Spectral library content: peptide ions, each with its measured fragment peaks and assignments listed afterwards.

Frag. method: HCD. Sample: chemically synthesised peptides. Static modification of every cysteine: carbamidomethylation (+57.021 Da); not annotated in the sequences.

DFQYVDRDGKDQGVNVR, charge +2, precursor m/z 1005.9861
101.070 7 imm Q
175.119 28 y1
235.107 8 a2
263.102 5 b2
371.202 5 y3-NH3
391.160 17 b3
544.322 5 y5
554.223 7 b4
613.821 10 y11-NH3++
622.329 81 y11++
655.358 9 y6-NH3
672.379 100 y6
679.842 4 y12++
787.406 8 y7
798.380 5
924.424 10 b7
925.415 6
930.954 6
939.948 12 y16-NH3++
940.463 14
942.441 14
948.473 64 y16++
967.466 8
972.524 39 y9
975.481 4
975.971 10
984.976 7
988.472 6
988.967 9
996.977 24 p-H2O++
997.475 92 p-NH3++
1039.450 33 b8
1070.527 5 y10-NH3
1087.552 10 y10
1224.563 13 b10
1226.589 5
1321.583 5 b11-H2O
1322.574 5 b11-NH3
1339.596 48 b11
1341.616 10
Est. probability: 99%